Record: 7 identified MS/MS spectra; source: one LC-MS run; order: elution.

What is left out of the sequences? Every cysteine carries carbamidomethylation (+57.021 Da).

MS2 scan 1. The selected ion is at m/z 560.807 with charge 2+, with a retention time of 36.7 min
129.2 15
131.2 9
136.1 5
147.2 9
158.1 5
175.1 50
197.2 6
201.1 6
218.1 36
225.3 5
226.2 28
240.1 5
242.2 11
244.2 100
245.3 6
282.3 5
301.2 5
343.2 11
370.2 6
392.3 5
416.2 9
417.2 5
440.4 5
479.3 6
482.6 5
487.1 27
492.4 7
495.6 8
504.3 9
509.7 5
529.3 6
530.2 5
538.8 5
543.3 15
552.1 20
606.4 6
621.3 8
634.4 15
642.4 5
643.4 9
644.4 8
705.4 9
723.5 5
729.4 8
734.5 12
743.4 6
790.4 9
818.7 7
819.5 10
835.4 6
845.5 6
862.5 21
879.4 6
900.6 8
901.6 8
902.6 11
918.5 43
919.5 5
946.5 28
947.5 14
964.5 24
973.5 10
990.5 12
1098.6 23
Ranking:
  IQQLEALQR plus a sodium ion in place of a proton (+21.982 Da), site not determined [fairly confident]
Organism: Homo sapiens
Labelled peaks:
244.2 y4^2
175.1 y1
918.5 a8
946.5 b8
862.5 y7-NH3
552.1 precursor-H2O^2
634.4 b5
947.5 b8 isotope
990.5 y8-NH3
734.5 y6-NH3
242.2 b2
416.2 y3
504.3 y8^2
790.4 a7
705.4 b6
621.3 y5-NH3
370.2 b3
606.4 a5
879.4 y7
225.3 b2-NH3
158.1 y1-NH3
440.4 y7^2

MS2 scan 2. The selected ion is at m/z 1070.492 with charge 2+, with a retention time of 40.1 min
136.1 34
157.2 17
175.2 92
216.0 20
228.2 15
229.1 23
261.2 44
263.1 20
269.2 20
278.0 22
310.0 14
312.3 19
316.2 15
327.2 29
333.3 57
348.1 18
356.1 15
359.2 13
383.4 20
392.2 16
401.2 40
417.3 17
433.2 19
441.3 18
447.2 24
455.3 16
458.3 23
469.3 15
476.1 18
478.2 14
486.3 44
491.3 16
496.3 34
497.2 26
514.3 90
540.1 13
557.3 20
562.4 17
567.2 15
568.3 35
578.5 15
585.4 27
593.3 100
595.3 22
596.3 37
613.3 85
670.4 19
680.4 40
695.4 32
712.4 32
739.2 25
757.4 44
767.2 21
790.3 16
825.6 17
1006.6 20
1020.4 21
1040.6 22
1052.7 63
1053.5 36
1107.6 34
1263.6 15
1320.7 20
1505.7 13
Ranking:
  GGYAAAGSGGAGGVSGGGSSLAAMGGR [fairly confident]
Share of listed intensity explained: 18%
Organism: Homo sapiens
Labelled peaks:
175.2 y1
136.1 imm Y
1107.6 y13
278.0 b3
1020.4 y12
1320.7 y16
562.4 y6
825.6 y21^2
157.2 y1-H2O
491.3 y5 or b6
392.2 a5
1263.6 y15
1505.7 y19

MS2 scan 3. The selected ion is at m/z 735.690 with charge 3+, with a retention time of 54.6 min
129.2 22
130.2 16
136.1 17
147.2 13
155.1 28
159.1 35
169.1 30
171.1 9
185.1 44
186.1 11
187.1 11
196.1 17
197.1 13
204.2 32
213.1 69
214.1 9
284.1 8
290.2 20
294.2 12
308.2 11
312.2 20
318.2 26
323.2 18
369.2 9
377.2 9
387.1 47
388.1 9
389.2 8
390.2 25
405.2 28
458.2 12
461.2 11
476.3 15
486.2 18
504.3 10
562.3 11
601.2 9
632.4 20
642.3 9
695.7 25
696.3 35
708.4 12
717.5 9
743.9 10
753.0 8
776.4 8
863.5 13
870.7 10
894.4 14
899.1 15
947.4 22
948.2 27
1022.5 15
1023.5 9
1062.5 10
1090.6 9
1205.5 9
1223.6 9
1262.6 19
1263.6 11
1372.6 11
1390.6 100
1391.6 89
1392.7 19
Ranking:
  DPVPGYSVPAAEHSTITAWGK plus a sodium ion in place of a proton (+21.982 Da), site not determined [fairly confident]
Organism: Homo sapiens
Labelled peaks:
1390.6 y13
1391.6 y13 isotope
213.1 b2
185.1 a2
696.3 y13^2
159.1 imm W
204.2 y2
390.2 y3
947.4 y18^2
129.2 y1-H2O
312.2 b3
136.1 imm Y
899.1 y17^2
894.4 b9-H2O
147.2 y1
863.5 y8
294.2 b3-H2O
461.2 y4
1372.6 y13-H2O
562.3 y5
870.7 y16^2
1205.5 b12
776.4 y7
284.1 a3

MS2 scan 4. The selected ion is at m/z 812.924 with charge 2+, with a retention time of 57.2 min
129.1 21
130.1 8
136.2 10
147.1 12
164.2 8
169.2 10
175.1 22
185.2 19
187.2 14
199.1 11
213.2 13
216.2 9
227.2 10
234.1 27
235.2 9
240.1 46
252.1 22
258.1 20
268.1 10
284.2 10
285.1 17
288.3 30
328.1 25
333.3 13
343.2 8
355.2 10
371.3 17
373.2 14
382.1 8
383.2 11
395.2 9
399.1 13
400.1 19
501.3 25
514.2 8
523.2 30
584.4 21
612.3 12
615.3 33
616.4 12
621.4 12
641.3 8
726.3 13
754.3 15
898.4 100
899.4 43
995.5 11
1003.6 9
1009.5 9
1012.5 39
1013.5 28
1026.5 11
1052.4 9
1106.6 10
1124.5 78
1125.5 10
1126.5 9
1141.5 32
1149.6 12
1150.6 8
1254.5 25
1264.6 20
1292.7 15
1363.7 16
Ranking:
  GSLLIDSSTIDPAVSK with a sodium ion in place of a proton (+21.982 Da) (unlocalised) [fairly confident]
Organism: Homo sapiens
Labelled peaks:
1124.5 b11
240.1 b3-H2O
1141.5 y11
234.1 y2
1254.5 y12
501.3 y5
129.1 y1-H2O
1264.6 a13
258.1 b3
371.3 b4
1363.7 a14
1292.7 b13
333.3 y3
147.1 y1
621.4 b6
1125.5 b11 isotope
1106.6 b11-H2O
1009.5 b10
343.2 a4

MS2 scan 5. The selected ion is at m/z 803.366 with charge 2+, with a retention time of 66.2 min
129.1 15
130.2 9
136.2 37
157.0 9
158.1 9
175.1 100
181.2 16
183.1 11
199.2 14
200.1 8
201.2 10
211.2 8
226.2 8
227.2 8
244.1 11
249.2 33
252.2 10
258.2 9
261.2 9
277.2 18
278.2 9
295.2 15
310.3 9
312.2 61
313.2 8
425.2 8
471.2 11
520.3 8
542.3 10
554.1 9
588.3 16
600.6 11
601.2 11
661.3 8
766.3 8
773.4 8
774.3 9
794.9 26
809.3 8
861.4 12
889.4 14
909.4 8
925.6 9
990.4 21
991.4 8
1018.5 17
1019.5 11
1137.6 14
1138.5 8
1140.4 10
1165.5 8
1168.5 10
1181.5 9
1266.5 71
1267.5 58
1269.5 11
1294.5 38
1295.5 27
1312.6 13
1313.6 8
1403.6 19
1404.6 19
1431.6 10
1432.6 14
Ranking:
  LYENFISEFEHR and a sodium ion in place of a proton (+21.982 Da), position not fixed by the fragments [fairly confident]
Organism: Homo sapiens
Labelled peaks:
175.1 y1
312.2 y2
1294.5 b10
136.2 imm Y
249.2 a2
1295.5 b10 isotope
990.4 a8
1403.6 a11
277.2 b2
1018.5 b8
588.3 y4
295.2 y2-NH3
889.4 b7
861.4 a7
1019.5 b8 isotope
542.3 b4
1431.6 b11
158.1 y1-NH3
157.0 y1-H2O
774.3 a6
661.3 a5
1165.5 b9

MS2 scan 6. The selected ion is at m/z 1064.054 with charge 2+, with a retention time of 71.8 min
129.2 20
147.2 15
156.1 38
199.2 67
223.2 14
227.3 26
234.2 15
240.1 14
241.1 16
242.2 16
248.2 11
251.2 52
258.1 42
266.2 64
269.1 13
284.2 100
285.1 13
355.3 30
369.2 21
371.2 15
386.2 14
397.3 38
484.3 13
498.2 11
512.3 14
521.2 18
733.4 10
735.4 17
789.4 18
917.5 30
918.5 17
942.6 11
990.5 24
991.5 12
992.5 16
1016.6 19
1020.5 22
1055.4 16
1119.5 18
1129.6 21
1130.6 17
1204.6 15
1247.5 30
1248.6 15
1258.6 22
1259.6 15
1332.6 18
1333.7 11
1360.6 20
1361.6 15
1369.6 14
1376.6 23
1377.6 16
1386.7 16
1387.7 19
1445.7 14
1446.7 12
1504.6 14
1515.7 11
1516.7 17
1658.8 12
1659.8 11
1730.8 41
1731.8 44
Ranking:
  LIQEQEQELVGALAADLHK with a sodium ion in place of a proton (+21.982 Da) (unlocalised) [fairly confident]
Organism: Homo sapiens
Labelled peaks:
284.2 y2
199.2 a2
266.2 y2-H2O
1731.8 b16 isotope
1730.8 b16
397.3 y3
355.3 b3
227.3 b2
1258.6 y12
1020.5 b8
129.2 y1-H2O
1360.6 b12
1332.6 a12
1386.7 y13
992.5 a8
1055.4 precursor-H2O^2
147.2 y1
1361.6 b12 isotope
1259.6 y12 isotope
1204.6 a10
1445.7 a13
512.3 y4
484.3 b4
1515.7 y14

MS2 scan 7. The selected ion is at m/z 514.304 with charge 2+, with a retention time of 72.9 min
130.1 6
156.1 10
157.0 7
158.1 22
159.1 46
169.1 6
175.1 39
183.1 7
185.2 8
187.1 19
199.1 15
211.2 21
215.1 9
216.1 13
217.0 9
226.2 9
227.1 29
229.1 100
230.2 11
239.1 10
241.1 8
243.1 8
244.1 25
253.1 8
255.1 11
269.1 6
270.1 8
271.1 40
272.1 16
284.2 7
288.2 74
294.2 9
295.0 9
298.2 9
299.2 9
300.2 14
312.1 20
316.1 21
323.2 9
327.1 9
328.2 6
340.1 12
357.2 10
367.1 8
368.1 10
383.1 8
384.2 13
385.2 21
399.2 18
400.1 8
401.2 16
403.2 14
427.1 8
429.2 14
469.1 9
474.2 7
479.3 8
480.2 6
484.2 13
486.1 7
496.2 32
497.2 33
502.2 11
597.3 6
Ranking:
  SVTDVIIAPL [confident]
Share of listed intensity explained: 33%
Organism: Homo sapiens
Labelled peaks:
229.1 y2
288.2 b3
159.1 a2
385.2 b4-H2O
211.2 y2-H2O
187.1 b2
300.2 y3
403.2 b4
270.1 b3-H2O
597.3 b6-H2O
169.1 b2-H2O

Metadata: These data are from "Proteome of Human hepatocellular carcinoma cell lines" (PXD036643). The sample was obtained from Homo sapiens. The sample: run type: fraction series; strain: HCCLM3; material: cultured cells; health: hepatocellular carcinoma; medium: DMEM with 10% fetal bovine serum; extract: whole-cell lysate tryptic peptides, high-pH reversed-phase fractionated; fraction: 4. The digesting enzyme was trypsin. Measured on Q Exactive HF (HCD). Fragments were measured at unit resolution, so match them within 0.5 m/z.